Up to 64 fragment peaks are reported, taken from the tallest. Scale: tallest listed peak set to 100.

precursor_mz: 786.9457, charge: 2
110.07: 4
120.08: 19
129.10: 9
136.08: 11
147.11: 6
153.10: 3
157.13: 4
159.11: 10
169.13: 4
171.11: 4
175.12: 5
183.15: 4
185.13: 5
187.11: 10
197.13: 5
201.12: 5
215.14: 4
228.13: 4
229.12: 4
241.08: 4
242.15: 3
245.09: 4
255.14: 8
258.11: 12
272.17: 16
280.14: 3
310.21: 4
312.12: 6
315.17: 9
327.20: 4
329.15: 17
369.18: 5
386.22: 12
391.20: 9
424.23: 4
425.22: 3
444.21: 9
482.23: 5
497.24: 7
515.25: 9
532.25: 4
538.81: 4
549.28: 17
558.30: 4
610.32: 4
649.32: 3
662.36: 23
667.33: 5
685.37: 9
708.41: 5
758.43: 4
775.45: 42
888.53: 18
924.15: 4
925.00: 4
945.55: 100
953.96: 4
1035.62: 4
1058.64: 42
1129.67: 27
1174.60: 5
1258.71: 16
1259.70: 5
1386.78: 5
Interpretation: SVQEALGILLYNPR
How sure: 99%
Chemical formula: C71H117N19O21; Calculated monoisotopic mass: 1571.8671 Da; Intensity explained: 74%; Bond coverage: 12 of 13; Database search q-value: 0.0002; Protein: Large ribosomal subunit protein uL22 (rplV, B0MGU2); Location: 47-60; Measured neutral mass: 1571.877 Da
Labelled peaks: immonium Y = 136.08, internal AL-CO = 157.13, a2 = 159.11, internal LG = 171.11, y1 = 175.12, internal AL = 185.13, b2 = 187.11, internal VQ = 228.13, internal ALG = 242.15, y2-NH3 = 255.14, internal QE = 258.11, y2 = 272.17, b3 = 315.17, internal QEA = 329.15, y3 = 386.22, internal LYN = 391.20, b4 = 444.21, b5-H2O = 497.24, b5 = 515.25, y4-NH3 = 532.25, y4 = 549.28, b6-H2O = 610.32, y5 = 662.36, y6-NH3 = 758.43, y6 = 775.45, y7 = 888.53, y8 = 945.55, y9 = 1058.64, y10 = 1129.67, y11 = 1258.71, y12 = 1386.78

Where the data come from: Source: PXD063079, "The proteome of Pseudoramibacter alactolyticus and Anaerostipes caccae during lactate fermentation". Species listed for the study: Anaerostipes caccae and Pseudoramibacter alactolyticus. The sample: material: cells; time: mid-exponential phase. The protein sample was treated with trypsin for digestion. MS/MS on Q Exactive, fragmentation by HCD.